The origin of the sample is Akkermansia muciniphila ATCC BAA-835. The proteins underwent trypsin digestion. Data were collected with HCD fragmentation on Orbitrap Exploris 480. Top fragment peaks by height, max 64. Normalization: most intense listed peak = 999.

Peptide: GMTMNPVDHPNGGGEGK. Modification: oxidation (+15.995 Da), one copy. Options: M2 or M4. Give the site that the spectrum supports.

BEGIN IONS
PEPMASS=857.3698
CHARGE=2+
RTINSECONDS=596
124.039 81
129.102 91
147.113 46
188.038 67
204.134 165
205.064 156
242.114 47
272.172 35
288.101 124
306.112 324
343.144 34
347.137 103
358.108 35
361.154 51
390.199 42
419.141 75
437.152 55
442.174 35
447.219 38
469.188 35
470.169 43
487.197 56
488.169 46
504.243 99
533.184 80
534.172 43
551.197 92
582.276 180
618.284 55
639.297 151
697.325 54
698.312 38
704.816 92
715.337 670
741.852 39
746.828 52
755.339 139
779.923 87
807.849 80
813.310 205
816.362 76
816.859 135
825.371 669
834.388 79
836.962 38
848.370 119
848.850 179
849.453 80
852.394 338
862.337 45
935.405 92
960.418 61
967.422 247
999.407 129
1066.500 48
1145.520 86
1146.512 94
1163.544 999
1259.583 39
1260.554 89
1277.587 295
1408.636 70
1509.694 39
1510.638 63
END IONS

The ions b2+ at 205.064, b3+ at 306.112 and y15++ at 755.339 fit M2 and not M4. The position is M2, as in GM[Oxidation]TMNPVDHPNGGGEGK.

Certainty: very strong, 99%
Fragment assignments: [(129.102, "y1-H2O+"), (147.113, "y1+"), (204.134, "y2+"), (205.064, "b2+"), (242.114, "b3-CH4SO+"), (288.101, "b3-H2O+"), (306.112, "b3+"), (343.144, "int MNP"), (347.137, "int TMN"), (390.199, "y4+"), (419.141, "b4-H2O+"), (437.152, "b4+"), (447.219, "y5+"), (487.197, "b5-CH4SO+"), (504.243, "y6+"), (533.184, "b5-H2O+"), (534.172, "b5-NH3+"), (551.197, "b5+"), (582.276, "y12++"), (618.284, "y7+"), (639.297, "y13++"), (697.325, "y8-H2O+"), (698.312, "y8-NH3+"), (704.816, "y14++"), (715.337, "y8+"), (746.828, "y15-NH3++"), (755.339, "y15++"), (825.371, "precursor-CH4SO++"), (834.388, "y9-H2O+"), (848.370, "precursor-H2O++"), (848.850, "precursor-NH3++"), (852.394, "y9+"), (862.337, "b8+"), (935.405, "b9-CH4SO+"), (967.422, "y10+"), (999.407, "b9+"), (1066.500, "y11+"), (1146.512, "y12-NH3+"), (1163.544, "y12+"), (1259.583, "y13-H2O+"), (1260.554, "y13-NH3+"), (1277.587, "y13+"), (1408.636, "y14+")]